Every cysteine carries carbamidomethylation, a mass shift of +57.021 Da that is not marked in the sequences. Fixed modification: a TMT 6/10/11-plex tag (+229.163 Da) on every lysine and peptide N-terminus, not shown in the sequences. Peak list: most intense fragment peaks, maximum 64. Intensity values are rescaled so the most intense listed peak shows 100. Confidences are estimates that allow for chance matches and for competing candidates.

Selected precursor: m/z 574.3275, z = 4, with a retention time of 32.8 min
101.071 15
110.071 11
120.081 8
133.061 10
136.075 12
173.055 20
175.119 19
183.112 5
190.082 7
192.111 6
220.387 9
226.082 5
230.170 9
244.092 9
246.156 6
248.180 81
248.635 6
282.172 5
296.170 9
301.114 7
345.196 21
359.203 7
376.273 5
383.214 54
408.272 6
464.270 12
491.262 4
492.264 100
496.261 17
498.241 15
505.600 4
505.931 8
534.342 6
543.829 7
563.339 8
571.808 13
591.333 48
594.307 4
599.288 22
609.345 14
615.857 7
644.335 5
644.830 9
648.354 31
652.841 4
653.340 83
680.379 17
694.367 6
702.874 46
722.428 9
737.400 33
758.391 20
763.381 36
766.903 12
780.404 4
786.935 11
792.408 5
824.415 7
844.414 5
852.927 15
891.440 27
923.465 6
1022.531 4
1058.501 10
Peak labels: y1 +R (175.119), y3 +SP (359.203), y4 +H (496.261), y4^2+ (248.635), y5 +L (609.345), y6 +L (722.428), b3^2+ +LKD (408.272), b6^2+ +AAE (543.829), b8^2+ +SG (615.857), b9^2+ +E (680.379), b10^2+ +N (737.400), b11^2+ +V (786.935), y5-H2O (591.333), y5-H2O^2+ (296.170), internal-GEN (301.114), immonium H (110.071), tag ion (230.170)
Assignment: LKDAAESGENVLLHSPR (confidence 99%)
Monoisotopic mass: 2293.2796 Da
Mass error: +0.6 ppm
Matched intensity: 23%
Bond coverage: 10 of 16
Observed mass: 2293.281 Da
Stretches of unproven order: L1-D3, A4-E6, S7-G8, S15-P16

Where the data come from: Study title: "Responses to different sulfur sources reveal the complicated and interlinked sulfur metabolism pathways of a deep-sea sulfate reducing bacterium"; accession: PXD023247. Organism: Oceanidesulfovibrio marinus. Conditions of this sample: run type: fraction series; strain: CS1; material: cells. Digestion was done with trypsin. Note that the data were acquired on Q Exactive Plus with HCD fragmentation.